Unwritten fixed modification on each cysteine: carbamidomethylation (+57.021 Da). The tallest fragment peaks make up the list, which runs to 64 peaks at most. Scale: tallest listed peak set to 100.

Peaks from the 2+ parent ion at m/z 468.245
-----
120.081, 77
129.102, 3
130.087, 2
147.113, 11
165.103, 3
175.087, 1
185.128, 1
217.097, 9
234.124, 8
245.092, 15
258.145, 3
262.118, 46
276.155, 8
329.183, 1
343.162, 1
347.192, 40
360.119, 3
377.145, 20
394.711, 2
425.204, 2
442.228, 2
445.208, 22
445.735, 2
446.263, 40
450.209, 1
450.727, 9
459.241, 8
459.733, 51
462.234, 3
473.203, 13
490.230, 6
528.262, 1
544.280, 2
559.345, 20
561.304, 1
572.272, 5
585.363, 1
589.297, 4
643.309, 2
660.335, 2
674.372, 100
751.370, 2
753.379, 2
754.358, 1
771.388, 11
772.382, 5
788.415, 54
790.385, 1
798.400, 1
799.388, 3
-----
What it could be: {"FNDLVAEK": 0.99}
Mods: none
Molecular formula: C42H66N10O14
Explained intensity: 89%
Observed mass: 934.475 Da
Order not shown by the fragments: none
Explained peaks: 147.113 -> y1, 276.155 -> y2, 347.192 -> y3, 446.263 -> y4, 559.345 -> y5, 674.372 -> y6, 788.415 -> y7, 394.711 -> y7²⁺, 262.118 -> b2, 377.145 -> b3, 490.230 -> b4, 589.297 -> b5, 660.335 -> b6, 129.102 -> y1-H2O, 130.087 -> y1-NH3, 258.145 -> y2-H2O, 329.183 -> y3-H2O, 771.388 -> y7-NH3, 245.092 -> b2-NH3, 360.119 -> b3-NH3, 473.203 -> b4-NH3, 572.272 -> b5-NH3, 643.309 -> b6-NH3, 234.124 -> a2, 462.234 -> a4, 561.304 -> a5, 459.241 -> precursor-H2O²⁺, 459.733 -> precursor-NH3²⁺, 343.162 -> internal-NDL, 442.228 -> internal-NDLV, 120.081 -> Imm-F

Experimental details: For these spectra the fragmentation method was HCD. These are synthetic peptides, not a digest.